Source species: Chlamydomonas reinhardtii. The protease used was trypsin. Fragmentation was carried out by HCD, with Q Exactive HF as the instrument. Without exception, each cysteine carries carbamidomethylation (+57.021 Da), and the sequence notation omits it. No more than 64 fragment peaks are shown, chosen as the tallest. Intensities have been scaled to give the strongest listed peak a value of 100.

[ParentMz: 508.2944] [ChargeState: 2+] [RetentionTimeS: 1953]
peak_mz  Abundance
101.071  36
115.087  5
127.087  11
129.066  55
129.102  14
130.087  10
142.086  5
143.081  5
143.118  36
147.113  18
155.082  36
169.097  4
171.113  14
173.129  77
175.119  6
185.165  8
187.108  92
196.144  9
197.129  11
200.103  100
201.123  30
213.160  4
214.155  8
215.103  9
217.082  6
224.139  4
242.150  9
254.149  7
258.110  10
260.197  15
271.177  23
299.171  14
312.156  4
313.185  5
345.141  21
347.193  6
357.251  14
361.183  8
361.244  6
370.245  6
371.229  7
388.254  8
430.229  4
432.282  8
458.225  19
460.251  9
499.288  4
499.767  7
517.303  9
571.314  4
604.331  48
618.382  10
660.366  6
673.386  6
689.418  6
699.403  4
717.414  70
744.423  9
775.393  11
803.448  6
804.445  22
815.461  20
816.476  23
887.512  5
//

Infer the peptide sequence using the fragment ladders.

Precursor m/z = 508.2944, charge = 2+, neutral mass = 1014.574 Da.

From the C-terminus, the y series, with water plus one proton (19.018) as its origin:
y1 147.113: +128.095 = K
y2 260.197: +113.084 = L/I
y3 388.254: +128.057 = Q
y4 517.303: +129.049 = E
y5 604.331: +87.028 = S
y6 717.414: +113.083 = L/I
y7 816.476: +99.062 = V
y8 887.512: +71.036 = A
Subtract the last y ion from the whole peptide (MH+): 128.07 = maybe Q, or A + G; order not shown

From a start of one proton (1.007), the b ions read from the N-terminal end:
b ion 129.066: +128.059 = maybe Q, or A + G; order not shown
b ion 200.103: +71.037 = A
b ion 299.171: +99.068 = V
b ion 499.288: +200.117 = maybe L/I + S, or T + V; order not shown

Partial sequence: [gap 128.059]AVLSEQLK. Leu and Ile weigh the same, so both are written L.

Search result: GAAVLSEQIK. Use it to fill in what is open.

128.059 Da is GA, whose residues add up to 128.059.
Peptide mass: 1014.571 Da (calculated).

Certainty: 99%
Identified fragments:
101.071	a2
129.066	b2
129.102	y1-H2O
130.087	y1-NH3
147.113	y1
200.103	b3
242.150	int. AAV
260.197	y2
271.177	a4
299.171	b4
345.141	int. SEQ
370.245	y3-H2O
371.229	y3-NH3
388.254	y3
458.225	int. LSEQ
499.288	b6
517.303	y4
604.331	y5
699.403	y6-H2O
717.414	y6
816.476	y7
887.512	y8